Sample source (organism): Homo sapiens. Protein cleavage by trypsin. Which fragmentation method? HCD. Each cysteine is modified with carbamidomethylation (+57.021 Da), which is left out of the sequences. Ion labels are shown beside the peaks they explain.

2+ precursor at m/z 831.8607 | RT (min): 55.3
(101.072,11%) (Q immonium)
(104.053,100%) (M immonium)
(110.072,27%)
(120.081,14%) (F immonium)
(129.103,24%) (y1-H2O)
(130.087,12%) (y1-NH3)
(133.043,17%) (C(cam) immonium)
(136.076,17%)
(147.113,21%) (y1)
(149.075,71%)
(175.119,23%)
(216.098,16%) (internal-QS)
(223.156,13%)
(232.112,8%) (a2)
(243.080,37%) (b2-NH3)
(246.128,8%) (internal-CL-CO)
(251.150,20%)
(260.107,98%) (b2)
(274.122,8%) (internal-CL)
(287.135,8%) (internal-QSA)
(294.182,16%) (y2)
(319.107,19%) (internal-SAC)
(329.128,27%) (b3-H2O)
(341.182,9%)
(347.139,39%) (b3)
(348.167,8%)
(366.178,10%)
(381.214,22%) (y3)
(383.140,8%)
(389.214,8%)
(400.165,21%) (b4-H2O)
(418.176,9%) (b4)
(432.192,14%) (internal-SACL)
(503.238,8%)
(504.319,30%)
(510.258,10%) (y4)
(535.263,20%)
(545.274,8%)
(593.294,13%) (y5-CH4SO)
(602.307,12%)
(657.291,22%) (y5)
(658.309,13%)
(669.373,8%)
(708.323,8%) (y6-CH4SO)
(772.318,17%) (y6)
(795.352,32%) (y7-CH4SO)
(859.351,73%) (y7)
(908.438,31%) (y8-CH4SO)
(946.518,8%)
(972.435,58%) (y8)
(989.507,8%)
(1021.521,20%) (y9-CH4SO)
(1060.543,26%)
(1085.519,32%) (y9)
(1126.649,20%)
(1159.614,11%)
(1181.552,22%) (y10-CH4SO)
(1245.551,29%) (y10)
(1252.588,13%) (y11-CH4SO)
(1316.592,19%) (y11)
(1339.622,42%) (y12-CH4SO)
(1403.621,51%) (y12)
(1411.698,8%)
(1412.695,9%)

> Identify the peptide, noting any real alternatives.
1. MQSACLLSDM[+15.9949]ESFK | 99%

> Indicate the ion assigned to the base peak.
The ion observed at m/z 104.053 is M immonium. It represents the immonium ion of methionine.